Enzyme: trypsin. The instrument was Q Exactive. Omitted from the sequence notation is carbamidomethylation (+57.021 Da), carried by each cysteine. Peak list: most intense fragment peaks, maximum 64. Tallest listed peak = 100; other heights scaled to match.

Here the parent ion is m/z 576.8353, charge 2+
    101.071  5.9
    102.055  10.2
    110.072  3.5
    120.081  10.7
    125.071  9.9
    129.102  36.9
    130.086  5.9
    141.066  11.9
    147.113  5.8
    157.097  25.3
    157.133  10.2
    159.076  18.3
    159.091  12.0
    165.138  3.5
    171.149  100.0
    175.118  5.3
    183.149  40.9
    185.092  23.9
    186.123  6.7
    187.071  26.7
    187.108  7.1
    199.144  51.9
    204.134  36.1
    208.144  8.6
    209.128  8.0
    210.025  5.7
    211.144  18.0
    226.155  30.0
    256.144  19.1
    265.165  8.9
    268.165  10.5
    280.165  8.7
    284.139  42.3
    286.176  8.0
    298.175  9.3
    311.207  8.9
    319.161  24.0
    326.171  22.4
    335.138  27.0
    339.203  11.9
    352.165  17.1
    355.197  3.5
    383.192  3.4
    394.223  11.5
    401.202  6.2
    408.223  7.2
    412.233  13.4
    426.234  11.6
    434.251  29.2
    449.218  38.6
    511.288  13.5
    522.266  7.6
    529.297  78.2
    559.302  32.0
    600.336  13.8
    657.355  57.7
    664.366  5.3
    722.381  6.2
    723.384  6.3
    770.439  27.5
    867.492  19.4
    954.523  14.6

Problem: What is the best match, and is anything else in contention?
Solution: {"VVSPLGAPLDGK": "99%"}

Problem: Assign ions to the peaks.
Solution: a2 171.149, y5 529.297, y7 657.355, b2 199.144, internal PL-CO 183.149, y1-H2O 129.102, y2 204.134, y9^2 434.251, y8 770.439, internal SP-CO 157.097, y3 319.161, internal SP 185.092, internal PLD 326.171, y9 867.492, internal PL 211.144, y10 954.523, y6 600.336, y5-H2O 511.288, internal PLGA 339.203, b3-H2O 268.165, internal SPL 298.175, internal SPL-H2O 280.165, b3 286.176, y2-NH3 187.108, y2-H2O 186.123, y1-NH3 130.086, y1 147.113, internal SPLG 355.197, internal PLDG 383.192

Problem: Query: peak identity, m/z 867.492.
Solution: m/z 867.492: y9, the last 9 residues (PLGAPLDGK), charge 1+.

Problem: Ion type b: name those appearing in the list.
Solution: b2 and b3.

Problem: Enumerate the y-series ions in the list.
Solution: y1, y2, y3, y5, y6, y7, y8, y9 and y10.